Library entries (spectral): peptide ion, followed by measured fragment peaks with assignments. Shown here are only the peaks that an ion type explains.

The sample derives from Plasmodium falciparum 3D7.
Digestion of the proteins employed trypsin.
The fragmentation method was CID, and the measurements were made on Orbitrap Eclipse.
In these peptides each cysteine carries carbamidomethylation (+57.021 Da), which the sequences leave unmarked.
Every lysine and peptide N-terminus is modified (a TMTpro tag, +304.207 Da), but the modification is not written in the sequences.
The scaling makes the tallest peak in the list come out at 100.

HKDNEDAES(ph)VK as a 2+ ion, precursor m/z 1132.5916
1. 1724.932	8 (y10-H3PO4)
2. 1715.886	36 (b10-H3PO4)
3. 1616.818	16 (b9-H3PO4)
4. 1547.796	30 (b8)
5. 1418.753	11 (b7)
6. 1347.717	100 (b6)
7. 1329.707	8 (b6-H2O)
8. 1292.630	9 (y9-H3PO4)
9. 1275.584	17 (y8)
10. 1232.690	17 (b5)
11. 1177.603	38 (y8-H3PO4)
12. 1103.649	6 (b4)
13. 1063.561	5 (y7-H3PO4)
14. 989.604	76 (b3)
15. 934.517	11 (y6-H3PO4)
16. 917.470	19 (y5)
17. 874.577	13 (b2)
18. 862.970	7 (y10-H3PO4++)
19. 858.447	6 (b10-H3PO4++)
20. 819.490	64 (y5-H3PO4)
21. 748.454	7 (y4-H3PO4)
22. 619.411	22 (y3-H3PO4)
23. 550.389	11 (y2)
24. 451.320	24 (y1)
25. 442.274	5 (b1)
How sure: 99%

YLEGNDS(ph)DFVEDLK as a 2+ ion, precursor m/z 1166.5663
1. 1054.609	41 (y6)
2. 996.496	34 (b6)
3. 808.475	28 (y4)
4. 710.406	49 (b3)
5. 679.432	22 (y3)
6. 581.363	29 (b2)
7. 564.405	94 (y2)
8. 468.279	32 (b1)
9. 451.321	100 (y1)
How sure: 99%

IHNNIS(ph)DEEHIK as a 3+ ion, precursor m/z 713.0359
1. 1338.659	13 (b9-H3PO4)
2. 1209.618	9 (b8-H3PO4)
3. 1143.597	12 (y7-H3PO4)
4. 1080.576	15 (b7-H3PO4)
5. 896.527	11 (b5)
6. 843.894	12 (b11++)
7. 811.417	21 (y11-H3PO4++)
8. 794.906	45 (b11-H3PO4++)
9. 787.352	11 (b10++)
10. 783.444	8 (b4)
11. 742.887	8 (y10-H3PO4++)
12. 738.364	76 (b10-H3PO4++)
13. 701.464	19 (y3)
14. 669.834	18 (b9-H3PO4++)
15. 605.313	9 (b8-H3PO4++)
16. 572.302	9 (y7-H3PO4++)
17. 564.405	54 (y2)
18. 555.358	10 (b2)
19. 540.792	8 (b7-H3PO4++)
20. 537.791	7 (y6++)
21. 480.278	11 (y5++)
22. 471.273	13 (y5-H2O++)
23. 451.320	100 (y1)
24. 418.299	15 (b1)
25. 392.226	12 (b4++)
26. 351.235	16 (y3++)
How sure: 99%